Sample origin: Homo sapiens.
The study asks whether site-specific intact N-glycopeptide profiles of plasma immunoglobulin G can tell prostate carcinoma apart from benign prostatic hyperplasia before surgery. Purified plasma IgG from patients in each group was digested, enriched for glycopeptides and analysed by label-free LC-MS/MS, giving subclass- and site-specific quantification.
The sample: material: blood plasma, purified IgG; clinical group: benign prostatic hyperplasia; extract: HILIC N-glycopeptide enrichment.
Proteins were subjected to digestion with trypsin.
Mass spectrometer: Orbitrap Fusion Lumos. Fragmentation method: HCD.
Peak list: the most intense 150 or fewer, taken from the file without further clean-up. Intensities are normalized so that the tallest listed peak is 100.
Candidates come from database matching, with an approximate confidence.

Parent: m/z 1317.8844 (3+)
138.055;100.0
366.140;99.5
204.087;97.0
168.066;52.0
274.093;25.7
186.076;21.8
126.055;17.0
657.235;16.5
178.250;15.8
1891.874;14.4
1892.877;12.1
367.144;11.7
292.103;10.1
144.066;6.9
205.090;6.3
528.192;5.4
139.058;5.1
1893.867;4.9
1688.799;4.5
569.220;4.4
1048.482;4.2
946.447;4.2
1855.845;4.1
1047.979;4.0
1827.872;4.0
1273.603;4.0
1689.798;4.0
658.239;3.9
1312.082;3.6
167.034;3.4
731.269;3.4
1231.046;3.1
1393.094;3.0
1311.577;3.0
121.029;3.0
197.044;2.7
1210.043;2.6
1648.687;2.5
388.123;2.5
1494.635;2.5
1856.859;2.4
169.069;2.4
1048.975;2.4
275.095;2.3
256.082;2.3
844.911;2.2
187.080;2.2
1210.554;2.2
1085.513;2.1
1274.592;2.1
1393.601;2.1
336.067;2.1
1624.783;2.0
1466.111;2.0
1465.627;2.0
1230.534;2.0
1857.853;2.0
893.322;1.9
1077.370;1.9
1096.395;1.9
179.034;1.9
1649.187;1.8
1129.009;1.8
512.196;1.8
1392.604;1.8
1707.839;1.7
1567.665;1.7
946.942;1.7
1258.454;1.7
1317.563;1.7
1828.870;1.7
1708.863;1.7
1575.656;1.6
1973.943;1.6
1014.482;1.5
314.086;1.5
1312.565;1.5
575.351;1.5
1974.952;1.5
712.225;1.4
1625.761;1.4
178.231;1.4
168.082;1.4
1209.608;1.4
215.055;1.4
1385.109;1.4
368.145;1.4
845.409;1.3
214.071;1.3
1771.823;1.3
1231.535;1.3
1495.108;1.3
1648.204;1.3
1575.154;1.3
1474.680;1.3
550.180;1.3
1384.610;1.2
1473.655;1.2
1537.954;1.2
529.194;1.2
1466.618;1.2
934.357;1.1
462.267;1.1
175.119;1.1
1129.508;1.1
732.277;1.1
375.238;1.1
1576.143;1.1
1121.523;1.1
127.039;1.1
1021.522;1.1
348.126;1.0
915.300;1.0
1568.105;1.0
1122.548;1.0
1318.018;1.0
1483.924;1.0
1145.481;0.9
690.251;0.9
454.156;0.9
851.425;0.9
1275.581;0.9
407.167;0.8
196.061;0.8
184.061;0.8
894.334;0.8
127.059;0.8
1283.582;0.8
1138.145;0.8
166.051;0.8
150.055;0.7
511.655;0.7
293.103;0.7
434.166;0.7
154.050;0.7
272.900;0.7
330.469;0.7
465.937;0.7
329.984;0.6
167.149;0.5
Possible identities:
1. N[Glycan:HexNAc5Hex5Fuc1NeuAc1]TSISTAYM[Oxidation]ELSSLR | 90%
Mods: an N-glycan of composition HexNAc5Hex5Fuc1NeuAc1 on N1 and oxidation on M9
Elemental formula: C157H259N25O89S
Precursor mass error: +2.1 ppm
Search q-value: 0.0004
Observed mass: 3950.631 Da
Peak labels:
138.055	HexNAc fragment
366.140	HexHexNAc
204.087	HexNAc
168.066	HexNAc-2H2O
274.093	NeuAc-H2O
186.076	HexNAc-H2O
657.235	HexHexNAcNeuAc
1891.874	Y1
1892.877	Y1 M+1
367.144	HexHexNAc M+1
292.103	NeuAc
144.066	HexNAc fragment
205.090	HexNAc M+1
528.192	Hex2HexNAc
139.058	HexNAc fragment M+1
1893.867	Y1 M+2
1688.799	Y0
1048.482	Y2^2+ M+1
946.447	Y1^2+
1047.979	Y2^2+
1273.603	y11
1689.798	Y0 M+1
658.239	HexHexNAcNeuAc M+1
1210.043	Y4^2+
169.069	HexNAc-2H2O M+1
1048.975	Y2^2+ M+2
275.095	NeuAc-H2O M+1
844.911	Y0^2+
187.080	HexNAc-H2O M+1
1210.554	Y4^2+ M+1
1085.513	y9
1129.009	Y3^2+
512.196	HexHexNAcFuc
946.942	Y1^2+ M+1
1014.482	y8
575.351	y5
1209.608	y11-64
368.145	HexHexNAc M+2
845.409	Y0^2+ M+1
1384.610	b13-17
529.194	Hex2HexNAc M+1
462.267	y4
175.119	y1
1129.508	Y3^2+ M+1
375.238	y3
293.103	NeuAc M+1